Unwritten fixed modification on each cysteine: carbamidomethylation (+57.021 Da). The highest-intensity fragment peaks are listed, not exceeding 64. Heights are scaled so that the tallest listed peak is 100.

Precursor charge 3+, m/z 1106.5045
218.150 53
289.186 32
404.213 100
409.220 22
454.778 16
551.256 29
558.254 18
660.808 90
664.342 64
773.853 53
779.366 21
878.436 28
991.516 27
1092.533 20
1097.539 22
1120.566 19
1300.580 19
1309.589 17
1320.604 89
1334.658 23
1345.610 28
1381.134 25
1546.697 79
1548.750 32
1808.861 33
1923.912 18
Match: TNDGGLAAGSPAM[+15.9949]HVASFAPEPCTDNSDSLIAK
Confidence: weak
Not ruled out: none in contention
Ion assignments: 218.150 = y2, 1320.604 = y12, 660.808 = y12²⁺, 1546.697 = y14, 773.853 = y14²⁺, 1309.589 = y25²⁺, 558.254 = b6, 1300.580 = y25-H2O²⁺

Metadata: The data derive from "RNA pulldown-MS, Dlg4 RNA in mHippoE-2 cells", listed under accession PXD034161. Taxon: Mus musculus. Experimental condition: strain: mHippoE-2; material: hippocampal cell line lysate; extract: RNA pulldown, streptavidin-agarose, biotin elution. For digestion, trypsin was used. Note that the instrument was Q Exactive HF.